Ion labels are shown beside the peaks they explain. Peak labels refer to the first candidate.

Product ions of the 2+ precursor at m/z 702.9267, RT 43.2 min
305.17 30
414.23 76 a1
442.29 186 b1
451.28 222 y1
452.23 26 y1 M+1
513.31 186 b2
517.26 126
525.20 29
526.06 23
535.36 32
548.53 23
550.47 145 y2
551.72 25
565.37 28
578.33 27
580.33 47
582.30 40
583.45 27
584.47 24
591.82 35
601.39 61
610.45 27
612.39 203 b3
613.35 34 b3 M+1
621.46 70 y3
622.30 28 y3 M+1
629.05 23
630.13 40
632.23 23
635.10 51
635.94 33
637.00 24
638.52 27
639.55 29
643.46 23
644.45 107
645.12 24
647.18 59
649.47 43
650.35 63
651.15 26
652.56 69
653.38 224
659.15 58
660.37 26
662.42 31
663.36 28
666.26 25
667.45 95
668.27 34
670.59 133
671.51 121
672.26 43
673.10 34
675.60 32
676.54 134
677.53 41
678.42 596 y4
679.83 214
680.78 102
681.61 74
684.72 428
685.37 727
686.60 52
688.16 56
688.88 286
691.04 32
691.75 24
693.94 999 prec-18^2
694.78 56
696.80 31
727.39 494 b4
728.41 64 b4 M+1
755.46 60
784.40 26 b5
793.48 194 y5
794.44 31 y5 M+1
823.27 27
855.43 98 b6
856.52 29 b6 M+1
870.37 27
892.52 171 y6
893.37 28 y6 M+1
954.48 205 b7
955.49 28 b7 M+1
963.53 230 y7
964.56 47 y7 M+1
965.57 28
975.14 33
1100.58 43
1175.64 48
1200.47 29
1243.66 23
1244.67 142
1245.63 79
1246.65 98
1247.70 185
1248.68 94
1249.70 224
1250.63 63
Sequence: [TMTpro]-HAVDGAVK[TMTpro] [almost certain]
Modifications: a TMTpro tag on the N-terminus and a TMTpro tag on K8
Formula: C50[13C]14H107N13[15N]4O17
Calculated monoisotopic mass: 1403.8382 Da
Bond coverage: 7 of 7
Species: Homo sapiens
Neutral mass: 1403.839 Da

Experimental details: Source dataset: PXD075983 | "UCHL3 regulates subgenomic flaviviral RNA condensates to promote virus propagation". Material from Homo sapiens was analysed. Recorded for this sample: strain: HEK293; material: streptavidin pulldown of cell lysate; extract: biotinylated proteins (BASU proximity labelling, streptavidin enrichment); mixed conditions: ZIKV sfRNA-BoxB or control RNA motif, Zika virus or mock infection. Proteins were digested with trypsin. Run on Q Exactive HF, fragmented with CID. The fragment scans are low resolution (about ±0.5 m/z).